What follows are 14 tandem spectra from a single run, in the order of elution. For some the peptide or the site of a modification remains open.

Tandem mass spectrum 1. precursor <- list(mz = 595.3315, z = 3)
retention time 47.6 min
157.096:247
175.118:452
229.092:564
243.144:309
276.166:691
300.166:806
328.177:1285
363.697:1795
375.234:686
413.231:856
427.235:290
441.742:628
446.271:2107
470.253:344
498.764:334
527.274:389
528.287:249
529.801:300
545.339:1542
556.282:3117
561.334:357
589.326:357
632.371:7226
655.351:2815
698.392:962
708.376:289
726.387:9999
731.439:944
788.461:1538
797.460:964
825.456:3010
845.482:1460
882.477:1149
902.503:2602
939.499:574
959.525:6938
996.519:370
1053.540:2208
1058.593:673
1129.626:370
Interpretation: [Carbamidomethyl]-RVNEVAVGGGGVSVAVTR (prob. 0.55); or RVNE[Carbamidomethyl]VAVGGGGVSVAVTR (prob. 0.10)
Identified fragments, taking the likeliest candidate:
157.096:247 int VG
175.118:452 y1
229.092:564 int GGGG
243.144:309 ?
276.166:691 y2
300.166:806 ?
328.177:1285 b5(2+)
363.697:1795 b6(2+)
375.234:686 y3
413.231:856 b7(2+)
427.235:290 ?
441.742:628 b8(2+)
446.271:2107 y4
470.253:344 b9(2+)
498.764:334 b10(2+)
527.274:389 b11(2+)
528.287:249 a4
529.801:300 y12(2+)
545.339:1542 y5
556.282:3117 b4
561.334:357 ?
589.326:357 precursor-H2O(3+)
632.371:7226 y6
655.351:2815 b5
698.392:962 a6
708.376:289 b6-H2O
726.387:9999 b6
731.439:944 y7
788.461:1538 y8
797.460:964 a7
825.456:3010 b7
845.482:1460 y9
882.477:1149 b8
902.503:2602 y10
939.499:574 b9
959.525:6938 y11
996.519:370 b10
1053.540:2208 b11
1058.593:673 y12
1129.626:370 y13

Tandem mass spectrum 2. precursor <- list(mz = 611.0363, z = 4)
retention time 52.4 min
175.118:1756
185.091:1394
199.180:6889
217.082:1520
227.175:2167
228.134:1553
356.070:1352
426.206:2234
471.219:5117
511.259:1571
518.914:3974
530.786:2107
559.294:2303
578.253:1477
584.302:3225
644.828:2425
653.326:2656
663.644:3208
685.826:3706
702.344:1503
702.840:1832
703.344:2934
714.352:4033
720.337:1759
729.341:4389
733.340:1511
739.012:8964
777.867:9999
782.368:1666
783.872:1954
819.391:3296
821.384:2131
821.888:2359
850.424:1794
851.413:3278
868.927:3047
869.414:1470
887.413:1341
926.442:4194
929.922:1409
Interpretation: [Carbamidomethyl]-LGNELSESPSFSDGLHSSEHVR (prob. 0.65)
Identified fragments:
175.118:1756 y1
185.091:1394 int SP
199.180:6889 ?
217.082:1520 int SE
227.175:2167 ?
228.134:1553 b2
356.070:1352 ?
426.206:2234 y7(2+)
471.219:5117 b4
511.259:1571 y9(2+)
518.914:3974 y14(3+)
530.786:2107 ?
559.294:2303 ?
578.253:1477 ?
584.302:3225 b5
644.828:2425 ?
653.326:2656 b6-H2O
663.644:3208 ?
685.826:3706 y12(2+)
702.344:1503 ?
702.840:1832 ?
703.344:2934 ?
714.352:4033 y6
720.337:1759 y13-H2O(2+)
729.341:4389 y13(2+)
733.340:1511 ?
739.012:8964 ?
777.867:9999 y14(2+)
782.368:1666 b7-H2O
783.872:1954 ?
819.391:3296 ?
821.384:2131 y15(2+)
821.888:2359 y15(2+) isotope
850.424:1794 ?
851.413:3278 y7
868.927:3047 ?
869.414:1470 ?
887.413:1341 b8
926.442:4194 ?
929.922:1409 ?

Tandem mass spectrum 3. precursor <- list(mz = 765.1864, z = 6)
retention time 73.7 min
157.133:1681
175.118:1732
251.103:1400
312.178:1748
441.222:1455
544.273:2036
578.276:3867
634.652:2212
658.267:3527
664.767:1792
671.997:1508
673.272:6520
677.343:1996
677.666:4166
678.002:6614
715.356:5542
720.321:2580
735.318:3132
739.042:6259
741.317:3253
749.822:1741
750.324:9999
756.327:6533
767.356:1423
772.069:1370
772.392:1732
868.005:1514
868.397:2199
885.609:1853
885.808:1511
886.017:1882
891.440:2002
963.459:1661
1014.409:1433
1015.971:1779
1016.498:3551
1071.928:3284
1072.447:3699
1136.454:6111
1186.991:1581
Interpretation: YSLQEDQHQPQHEDYEDEVAIEETPREEVAVDVVHEHR with an M+1 precursor (prob. 0.90)
Mods: none; Molecular formula: C195H290N56O73; Calculated monoisotopic mass: 4584.0702 Da; Intensity explained: 43%; Order not fixed by the main ion series: Y1-S2, L3-E16, E23-V31, D32-V33
Identified fragments:
157.133:1681 ?
175.118:1732 y1
251.103:1400 b2
312.178:1748 y2
441.222:1455 y3
544.273:2036 ?
578.276:3867 y4
634.652:2212 y16(3+)
658.267:3527 ?
664.767:1792 ?
671.997:1508 ?
673.272:6520 ?
677.343:1996 y5
677.666:4166 y17(3+)
678.002:6614 y17(3+) isotope
715.356:5542 y18(3+)
720.321:2580 ?
735.318:3132 ?
739.042:6259 y19(3+)
741.317:3253 ?
749.822:1741 ?
750.324:9999 ?
756.327:6533 ?
767.356:1423 ?
772.069:1370 y20(3+)
772.392:1732 ?
868.005:1514 ?
868.397:2199 ?
885.609:1853 ?
885.808:1511 ?
886.017:1882 ?
891.440:2002 y7
963.459:1661 ?
1014.409:1433 b16(2+)
1015.971:1779 ?
1016.498:3551 ?
1071.928:3284 b17(2+)
1072.447:3699 ?
1136.454:6111 b18(2+)
1186.991:1581 ?

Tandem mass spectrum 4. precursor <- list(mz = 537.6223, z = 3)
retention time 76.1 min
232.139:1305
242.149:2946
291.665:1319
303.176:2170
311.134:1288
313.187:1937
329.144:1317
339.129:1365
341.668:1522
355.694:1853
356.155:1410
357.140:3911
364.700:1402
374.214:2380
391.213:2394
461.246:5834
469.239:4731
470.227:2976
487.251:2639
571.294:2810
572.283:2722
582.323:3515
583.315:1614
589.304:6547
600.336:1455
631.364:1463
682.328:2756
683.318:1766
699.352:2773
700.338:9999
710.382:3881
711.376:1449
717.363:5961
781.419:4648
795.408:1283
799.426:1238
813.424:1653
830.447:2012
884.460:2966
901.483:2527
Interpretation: no peptide assigned

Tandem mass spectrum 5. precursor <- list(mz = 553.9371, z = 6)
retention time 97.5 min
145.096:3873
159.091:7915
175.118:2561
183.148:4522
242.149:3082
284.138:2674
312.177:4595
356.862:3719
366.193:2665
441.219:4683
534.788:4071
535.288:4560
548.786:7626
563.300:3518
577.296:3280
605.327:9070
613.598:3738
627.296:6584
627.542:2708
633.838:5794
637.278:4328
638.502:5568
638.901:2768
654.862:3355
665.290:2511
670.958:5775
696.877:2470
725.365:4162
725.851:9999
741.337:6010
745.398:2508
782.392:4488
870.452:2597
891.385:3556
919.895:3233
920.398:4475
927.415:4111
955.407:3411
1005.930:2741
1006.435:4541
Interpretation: IQVHPTHPWLVTADDSDH[Carbamidomethyl]VSVWNWEHR (prob. 0.30)
Identified fragments:
145.096:3873 ?
159.091:7915 immonium W
175.118:2561 y1
183.148:4522 ?
242.149:3082 b2
284.138:2674 int PW
312.177:4595 y2
356.862:3719 ?
366.193:2665 b9(3+)
441.219:4683 y3
534.788:4071 ?
535.288:4560 ?
548.786:7626 b9(2+)
563.300:3518 ?
577.296:3280 ?
605.327:9070 b10(2+)
613.598:3738 y14(3+)
627.296:6584 y4
627.542:2708 ?
633.838:5794 ?
637.278:4328 y15(3+)
638.502:5568 ?
638.901:2768 ?
654.862:3355 b11(2+)
665.290:2511 ?
670.958:5775 y16(3+)
696.877:2470 b12-NH3(2+)
725.365:4162 ?
725.851:9999 ?
741.337:6010 y5
745.398:2508 ?
782.392:4488 ?
870.452:2597 ?
891.385:3556 ?
919.895:3233 y14(2+)
920.398:4475 y14(2+) isotope
927.415:4111 y6
955.407:3411 y15(2+)
1005.930:2741 y16(2+)
1006.435:4541 y16(2+) isotope

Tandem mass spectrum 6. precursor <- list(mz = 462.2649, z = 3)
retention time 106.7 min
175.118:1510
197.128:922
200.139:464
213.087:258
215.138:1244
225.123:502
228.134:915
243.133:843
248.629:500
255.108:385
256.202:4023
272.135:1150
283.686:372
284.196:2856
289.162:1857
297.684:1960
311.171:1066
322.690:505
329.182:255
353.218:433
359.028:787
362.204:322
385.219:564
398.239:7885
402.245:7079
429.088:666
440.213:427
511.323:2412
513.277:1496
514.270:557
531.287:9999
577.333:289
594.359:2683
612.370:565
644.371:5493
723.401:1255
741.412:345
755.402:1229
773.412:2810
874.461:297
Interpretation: [Carbamidomethyl]-IINLTELELNR (prob. 0.75)
Identified fragments:
175.118:1510 y1
197.128:922 int LT-H2O
200.139:464 int IN-CO
213.087:258 ?
215.138:1244 int LT
225.123:502 int EL-H2O
228.134:915 int IN
243.133:843 int EL
248.629:500 ?
255.108:385 ?
256.202:4023 a2
272.135:1150 y2-NH3
283.686:372 ?
284.196:2856 b2
289.162:1857 y2
297.684:1960 ?
311.171:1066 int NLT-H2O
322.690:505 y5(2+)
329.182:255 int NLT
353.218:433 ?
359.028:787 ?
362.204:322 ?
385.219:564 y3-NH3
398.239:7885 b3
402.245:7079 y3
429.088:666 ?
440.213:427 ?
511.323:2412 b4
513.277:1496 y4-H2O
514.270:557 ?
531.287:9999 y4
577.333:289 ?
594.359:2683 b5-H2O
612.370:565 b5
644.371:5493 y5
723.401:1255 b6-H2O
741.412:345 b6
755.402:1229 y6-H2O
773.412:2810 y6
874.461:297 y7

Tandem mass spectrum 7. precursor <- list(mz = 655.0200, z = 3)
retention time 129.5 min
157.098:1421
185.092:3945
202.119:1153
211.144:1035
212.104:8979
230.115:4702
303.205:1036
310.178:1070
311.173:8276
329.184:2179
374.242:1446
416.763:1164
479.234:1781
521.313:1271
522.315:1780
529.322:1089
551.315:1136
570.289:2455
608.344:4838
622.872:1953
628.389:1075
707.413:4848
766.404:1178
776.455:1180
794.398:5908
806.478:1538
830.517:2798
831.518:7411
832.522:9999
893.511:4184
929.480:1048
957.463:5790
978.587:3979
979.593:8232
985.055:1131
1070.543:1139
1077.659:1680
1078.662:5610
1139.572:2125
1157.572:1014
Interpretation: AE[Carbamidomethyl]RPPWYLSVVGGALYK (prob. 0.35); or [Carbamidomethyl]-AERPPWYLSVVGGALYK (prob. 0.25)
Identified fragments, taking the likeliest candidate:
157.098:1421 ?
185.092:3945 ?
202.119:1153 ?
211.144:1035 ?
212.104:8979 ?
230.115:4702 a2
303.205:1036 ?
310.178:1070 y2
311.173:8276 ?
329.184:2179 ?
374.242:1446 ?
416.763:1164 ?
479.234:1781 b7(2+)
521.313:1271 ?
522.315:1780 ?
529.322:1089 ?
551.315:1136 y5
570.289:2455 b9-H2O(2+)
608.344:4838 y6
622.872:1953 ?
628.389:1075 ?
707.413:4848 y7
766.404:1178 a6
776.455:1180 ?
794.398:5908 b6
806.478:1538 y8
830.517:2798 ?
831.518:7411 ?
832.522:9999 ?
893.511:4184 y9
929.480:1048 ?
957.463:5790 b7
978.587:3979 ?
979.593:8232 ?
985.055:1131 ?
1070.543:1139 b8
1077.659:1680 ?
1078.662:5610 ?
1139.572:2125 b9-H2O
1157.572:1014 b9

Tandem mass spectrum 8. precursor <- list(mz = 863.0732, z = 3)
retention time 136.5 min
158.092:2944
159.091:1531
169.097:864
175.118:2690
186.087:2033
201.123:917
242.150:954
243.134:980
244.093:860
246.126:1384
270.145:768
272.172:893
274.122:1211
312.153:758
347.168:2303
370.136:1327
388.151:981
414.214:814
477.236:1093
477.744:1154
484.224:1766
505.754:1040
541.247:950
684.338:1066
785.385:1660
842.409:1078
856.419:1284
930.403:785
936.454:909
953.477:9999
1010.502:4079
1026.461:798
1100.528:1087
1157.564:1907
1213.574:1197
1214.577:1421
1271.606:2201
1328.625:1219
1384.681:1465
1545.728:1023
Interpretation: [Carbamidomethyl]-GADSLENWLC[Carbamidomethyl]INGFPATSIHGDR (prob. 0.70)
Identified fragments:
158.092:2944 a2
159.091:1531 immonium W
169.097:864 int PA
175.118:2690 y1
186.087:2033 b2
201.123:917 int SL
242.150:954 ?
243.134:980 int LE
244.093:860 int EN
246.126:1384 int LC[Carbamidomethyl]-CO
270.145:768 int PAT
272.172:893 ?
274.122:1211 int LC[Carbamidomethyl]
312.153:758 ?
347.168:2303 y3
370.136:1327 b4-H2O
388.151:981 b4
414.214:814 int NWL
477.236:1093 y9(2+)
477.744:1154 ?
484.224:1766 y4
505.754:1040 ?
541.247:950 ?
684.338:1066 y6
785.385:1660 y7
842.409:1078 ?
856.419:1284 y8
930.403:785 b8
936.454:909 y9-NH3
953.477:9999 y9
1010.502:4079 ?
1026.461:798 b9-NH3
1100.528:1087 y10
1157.564:1907 y11
1213.574:1197 ?
1214.577:1421 ?
1271.606:2201 y12
1328.625:1219 ?
1384.681:1465 y13
1545.728:1023 ?

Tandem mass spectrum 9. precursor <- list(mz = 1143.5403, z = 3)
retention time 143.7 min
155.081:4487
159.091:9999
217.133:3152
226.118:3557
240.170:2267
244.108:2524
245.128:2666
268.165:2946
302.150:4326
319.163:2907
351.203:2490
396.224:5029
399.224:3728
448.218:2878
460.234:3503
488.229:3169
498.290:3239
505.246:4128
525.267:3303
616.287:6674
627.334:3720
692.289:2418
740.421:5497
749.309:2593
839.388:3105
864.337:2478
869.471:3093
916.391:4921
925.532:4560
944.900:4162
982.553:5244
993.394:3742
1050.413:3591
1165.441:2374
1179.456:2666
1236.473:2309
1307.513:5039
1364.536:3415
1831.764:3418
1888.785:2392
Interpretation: [Carbamidomethyl]-GKPTSLVELPFGWQPGIQEGAADWDEDWDK (prob. 0.20); or GKPTSLVELPFGWQPGIQEGAADWDEDWD[Carbamidomethyl]K (prob. 0.05); or GKPTSLVELPFGWQPGIQEGAADWDE[Carbamidomethyl]DWDK (prob. 0.05)
Identified fragments, taking the likeliest candidate:
155.081:4487 ?
159.091:9999 immonium W
217.133:3152 ?
226.118:3557 b2-NH3
240.170:2267 ?
244.108:2524 ?
245.128:2666 ?
268.165:2946 int PGI
302.150:4326 int PFG
319.163:2907 ?
351.203:2490 ?
396.224:5029 int QPGI
399.224:3728 int PTSL
448.218:2878 y3
460.234:3503 ?
488.229:3169 int PFGW
498.290:3239 int PTSLV
505.246:4128 ?
525.267:3303 int PGIQE
616.287:6674 int PFGWQ
627.334:3720 int PTSLVE
692.289:2418 y5
740.421:5497 b7
749.309:2593 ?
839.388:3105 ?
864.337:2478 ?
869.471:3093 b8
916.391:4921 y16(2+)
925.532:4560 ?
944.900:4162 ?
982.553:5244 b9
993.394:3742 y7
1050.413:3591 ?
1165.441:2374 ?
1179.456:2666 y9
1236.473:2309 ?
1307.513:5039 y11
1364.536:3415 ?
1831.764:3418 y16
1888.785:2392 ?

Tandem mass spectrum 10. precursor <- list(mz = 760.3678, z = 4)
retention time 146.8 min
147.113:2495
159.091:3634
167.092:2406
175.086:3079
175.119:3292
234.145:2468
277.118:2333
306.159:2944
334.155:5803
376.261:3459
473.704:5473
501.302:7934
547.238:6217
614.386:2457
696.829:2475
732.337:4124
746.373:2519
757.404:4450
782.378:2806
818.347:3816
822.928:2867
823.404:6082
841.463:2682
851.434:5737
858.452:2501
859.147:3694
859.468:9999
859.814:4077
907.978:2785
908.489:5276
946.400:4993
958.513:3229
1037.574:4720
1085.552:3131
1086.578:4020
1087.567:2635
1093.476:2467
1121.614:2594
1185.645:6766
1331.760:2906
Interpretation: EHHDDLAQFMLGMGYATEALH[Carbamidomethyl]LPGISK (prob. 0.30); or EHHDDLAQFMLGMGYATE[Carbamidomethyl]ALHLPGISK (prob. 0.05)
Identified fragments, taking the likeliest candidate:
147.113:2495 y1
159.091:3634 ?
167.092:2406 ?
175.086:3079 ?
175.119:3292 ?
234.145:2468 y2
277.118:2333 ?
306.159:2944 ?
334.155:5803 ?
376.261:3459 ?
473.704:5473 b8(2+)
501.302:7934 y5
547.238:6217 b9(2+)
614.386:2457 y6
696.829:2475 ?
732.337:4124 ?
746.373:2519 ?
757.404:4450 y14(2+)
782.378:2806 ?
818.347:3816 b7
822.928:2867 y15(2+)
823.404:6082 ?
841.463:2682 ?
851.434:5737 y16(2+)
858.452:2501 ?
859.147:3694 ?
859.468:9999 ?
859.814:4077 ?
907.978:2785 y17(2+)
908.489:5276 ?
946.400:4993 b8
958.513:3229 ?
1037.574:4720 ?
1085.552:3131 ?
1086.578:4020 ?
1087.567:2635 ?
1093.476:2467 b9
1121.614:2594 ?
1185.645:6766 ?
1331.760:2906 ?

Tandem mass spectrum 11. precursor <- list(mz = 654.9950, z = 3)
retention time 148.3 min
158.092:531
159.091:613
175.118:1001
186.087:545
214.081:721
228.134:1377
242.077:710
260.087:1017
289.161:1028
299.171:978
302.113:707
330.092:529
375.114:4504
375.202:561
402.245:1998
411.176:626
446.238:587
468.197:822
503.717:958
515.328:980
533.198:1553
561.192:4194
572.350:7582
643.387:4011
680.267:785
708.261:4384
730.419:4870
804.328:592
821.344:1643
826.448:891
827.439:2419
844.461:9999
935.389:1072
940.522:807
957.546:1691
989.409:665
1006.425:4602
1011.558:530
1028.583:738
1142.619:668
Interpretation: [Carbamidomethyl]-SDDWFLNALNSAGLLNR (prob. 0.70)
Identified fragments:
158.092:531 y1-NH3
159.091:613 immonium W
175.118:1001 y1
186.087:545 int NA
214.081:721 ?
228.134:1377 int LN
242.077:710 b2-H2O
260.087:1017 b2
289.161:1028 y2
299.171:978 int LNA
302.113:707 int DW
330.092:529 ?
375.114:4504 b3
375.202:561 int FLN
402.245:1998 y3
411.176:626 ?
446.238:587 int FLNA
468.197:822 ?
503.717:958 ?
515.328:980 y4
533.198:1553 a4
561.192:4194 b4
572.350:7582 y5
643.387:4011 y6
680.267:785 a5
708.261:4384 b5
730.419:4870 y7
804.328:592 ?
821.344:1643 b6
826.448:891 y8-H2O
827.439:2419 y8-NH3
844.461:9999 y8
935.389:1072 b7
940.522:807 y9-NH3
957.546:1691 y9
989.409:665 ?
1006.425:4602 b8
1011.558:530 y10-NH3
1028.583:738 y10
1142.619:668 y11

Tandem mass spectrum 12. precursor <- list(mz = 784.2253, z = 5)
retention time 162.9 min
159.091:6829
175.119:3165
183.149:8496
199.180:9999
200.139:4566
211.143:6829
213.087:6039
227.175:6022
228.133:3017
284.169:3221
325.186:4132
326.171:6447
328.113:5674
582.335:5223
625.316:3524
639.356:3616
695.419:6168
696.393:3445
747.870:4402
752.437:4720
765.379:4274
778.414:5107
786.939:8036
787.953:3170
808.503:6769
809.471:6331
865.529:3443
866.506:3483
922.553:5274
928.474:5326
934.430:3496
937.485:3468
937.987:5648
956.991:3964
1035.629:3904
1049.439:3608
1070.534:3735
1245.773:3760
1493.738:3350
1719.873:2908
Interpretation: LIWTIAEHIDLEGLDPLLADDPDDPLNIIIANIHK with an M+1 precursor (prob. 0.90)
Mods: none; Molecular formula: C179H283N43O55; Calculated monoisotopic mass: 3915.0670 Da; Intensity explained: 63%; Order not fixed by the main ion series: W3-L18, A19-D21, P22-D24, P25-L26, N27-I28, A31-I33, H34-K35
Identified fragments:
159.091:6829 immonium W
175.119:3165 ?
183.149:8496 int PL-CO
199.180:9999 a2
200.139:4566 int LN-CO
211.143:6829 int PL
213.087:6039 int DP
227.175:6022 b2
228.133:3017 int LN
284.169:3221 y2
325.186:4132 int PLN
326.171:6447 int LDP
328.113:5674 int DDP
582.335:5223 y5
625.316:3524 int PLLADD
639.356:3616 ?
695.419:6168 y6
696.393:3445 ?
747.870:4402 ?
752.437:4720 ?
765.379:4274 ?
778.414:5107 ?
786.939:8036 y14(2+)
787.953:3170 ?
808.503:6769 y7
809.471:6331 ?
865.529:3443 ?
866.506:3483 ?
922.553:5274 ?
928.474:5326 y17-H2O(2+)
934.430:3496 ?
937.485:3468 y17(2+)
937.987:5648 y17(2+) isotope
956.991:3964 ?
1035.629:3904 y9
1049.439:3608 ?
1070.534:3735 ?
1245.773:3760 y11
1493.738:3350 ?
1719.873:2908 ?

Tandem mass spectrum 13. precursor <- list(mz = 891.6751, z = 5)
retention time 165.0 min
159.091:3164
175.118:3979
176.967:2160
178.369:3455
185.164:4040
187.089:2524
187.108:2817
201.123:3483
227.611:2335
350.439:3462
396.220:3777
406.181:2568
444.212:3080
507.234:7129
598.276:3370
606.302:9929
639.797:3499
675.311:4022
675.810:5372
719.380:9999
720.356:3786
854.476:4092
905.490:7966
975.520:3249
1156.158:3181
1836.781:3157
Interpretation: LVNSIYILGVTVADHDNSINVFEC[Carbamidomethyl]IHIVNQAVSVIVTAC[Carbamidomethyl]R with an M+1 precursor (prob. 0.45)
Identified fragments:
159.091:3164 ?
175.118:3979 y1
176.967:2160 ?
178.369:3455 ?
185.164:4040 a2
187.089:2524 ?
187.108:2817 int VS
201.123:3483 int SI
227.611:2335 ?
350.439:3462 ?
396.220:3777 b4-H2O
406.181:2568 y3
444.212:3080 ?
507.234:7129 y4
598.276:3370 ?
606.302:9929 y5
639.797:3499 ?
675.311:4022 ?
675.810:5372 ?
719.380:9999 y6
720.356:3786 ?
854.476:4092 ?
905.490:7966 y8
975.520:3249 ?
1156.158:3181 ?
1836.781:3157 ?

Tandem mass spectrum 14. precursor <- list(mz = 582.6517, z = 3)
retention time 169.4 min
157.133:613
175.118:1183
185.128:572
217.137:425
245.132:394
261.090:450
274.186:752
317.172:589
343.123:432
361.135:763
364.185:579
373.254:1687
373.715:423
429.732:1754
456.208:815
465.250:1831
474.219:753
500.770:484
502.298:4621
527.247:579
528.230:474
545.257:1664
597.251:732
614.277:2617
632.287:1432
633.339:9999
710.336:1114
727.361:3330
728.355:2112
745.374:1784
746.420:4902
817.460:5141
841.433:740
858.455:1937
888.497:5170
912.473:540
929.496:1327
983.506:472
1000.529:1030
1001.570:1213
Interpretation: SD[Carbamidomethyl]TIASLLAALMEVVR (prob. 0.45); or [Carbamidomethyl]-SDTIASLLAALMEVVR (prob. 0.10)
Identified fragments, taking the likeliest candidate:
157.133:613 int IA-CO
175.118:1183 y1
185.128:572 int IA
217.137:425 int LM-CO
245.132:394 int LM
261.090:450 int ME
274.186:752 y2
317.172:589 y5(2+)
343.123:432 b3-H2O
361.135:763 b3
364.185:579 ?
373.254:1687 y3
373.715:423 y6(2+)
429.732:1754 ?
456.208:815 b4-H2O
465.250:1831 ?
474.219:753 b4
500.770:484 ?
502.298:4621 y4
527.247:579 b5-H2O
528.230:474 ?
545.257:1664 b5
597.251:732 ?
614.277:2617 b6-H2O
632.287:1432 b6
633.339:9999 y5
710.336:1114 ?
727.361:3330 b7-H2O
728.355:2112 ?
745.374:1784 b7
746.420:4902 y6
817.460:5141 y7
841.433:740 ?
858.455:1937 b8
888.497:5170 y8
912.473:540 ?
929.496:1327 b9
983.506:472 ?
1000.529:1030 b10
1001.570:1213 y9

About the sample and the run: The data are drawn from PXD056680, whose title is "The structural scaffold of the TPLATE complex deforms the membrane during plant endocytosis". Species of origin: Arabidopsis thaliana. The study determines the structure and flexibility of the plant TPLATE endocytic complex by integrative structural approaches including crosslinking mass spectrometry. Enzyme used for proteolysis: trypsin.